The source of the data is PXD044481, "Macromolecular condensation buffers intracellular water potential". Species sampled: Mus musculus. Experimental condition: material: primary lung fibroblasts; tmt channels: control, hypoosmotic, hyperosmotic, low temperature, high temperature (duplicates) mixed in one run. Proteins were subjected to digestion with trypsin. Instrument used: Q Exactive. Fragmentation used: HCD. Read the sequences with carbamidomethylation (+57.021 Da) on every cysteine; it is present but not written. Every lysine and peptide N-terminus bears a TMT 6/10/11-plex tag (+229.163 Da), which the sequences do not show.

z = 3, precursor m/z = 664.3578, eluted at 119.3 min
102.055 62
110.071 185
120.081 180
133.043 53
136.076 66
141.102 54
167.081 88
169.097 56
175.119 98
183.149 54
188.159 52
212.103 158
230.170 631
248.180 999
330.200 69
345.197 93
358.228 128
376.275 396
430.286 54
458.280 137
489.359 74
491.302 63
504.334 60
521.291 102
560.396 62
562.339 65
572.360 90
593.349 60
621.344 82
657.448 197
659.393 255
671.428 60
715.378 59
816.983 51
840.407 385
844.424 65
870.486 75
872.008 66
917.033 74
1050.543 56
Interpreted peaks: 376.28 is y1 | 491.30 is y2 | 562.34 is y3 | 659.39 is y4 | 330.20 is y4²⁺ | 870.49 is y6 | 358.23 is b2 | 521.29 is b3 | 840.41 is b6 | 1050.54 is b8 | 120.08 is imm. F | 136.08 is imm. Y | 230.17 is intact tag
Proposed sequence: AGYFGDPLAPNPADK
Conf.: almost certain
Other candidates: none in contention
PTMs: only the fixed ones
Molecular formula: C86[13C]8H141N19[15N]2O26
Error: -2.5 ppm
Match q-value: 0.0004
Protein: Laminin subunit gamma-2 (Lamc2, Q61092)
Residues: 555-569
Protein's organism: Mus musculus
Observed mass: 1990.052 Da
Residues the ladder does not order: A1-G2, F4-D6, P7-L8, P10-N11